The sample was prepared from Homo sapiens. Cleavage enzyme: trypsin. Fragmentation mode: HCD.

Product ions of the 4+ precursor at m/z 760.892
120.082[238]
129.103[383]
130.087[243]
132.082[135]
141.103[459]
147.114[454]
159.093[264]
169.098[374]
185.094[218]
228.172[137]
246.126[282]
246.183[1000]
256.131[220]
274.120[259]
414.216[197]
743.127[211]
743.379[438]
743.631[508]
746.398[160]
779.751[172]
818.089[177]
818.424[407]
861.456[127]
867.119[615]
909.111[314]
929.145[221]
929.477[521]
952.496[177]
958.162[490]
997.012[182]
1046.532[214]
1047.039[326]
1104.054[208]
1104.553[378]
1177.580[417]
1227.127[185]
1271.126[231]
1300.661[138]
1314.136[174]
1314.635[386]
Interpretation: APSWFDTGLSEMRLEKDRFSVNLDVK [90%]
Chemical formula: C135H210N36O42S
Bonds covered: 9 of 25
Protein: Alpha-crystallin B chain (CRYAB, P02511)
Location: 57-82
Protein's organism: Homo sapiens
Precursor neutral mass: 3039.539 Da
Fragment assignments: 120.082 -> immonium F | 129.103 -> y1-18 | 130.087 -> y1-17 | 141.103 -> a2 | 147.114 -> y1 | 159.093 -> immonium W | 169.098 -> b2 | 185.094 -> internal-PS | 228.172 -> y2-18 | 246.126 -> internal-SW-28 | 246.183 -> y2 | 256.131 -> b3 | 274.120 -> internal-SW | 743.127 -> y25^4+ | 743.379 -> y25^4+ iso1 | 743.631 -> y25^4+ iso2 | 779.751 -> y20^3+ | 818.089 -> y21^3+ | 818.424 -> y21^3+ iso1 | 867.119 -> y22^3+ | 929.145 -> y23^3+ | 929.477 -> y23^3+ iso1 | 958.162 -> y24^3+ | 1177.580 -> b20^2+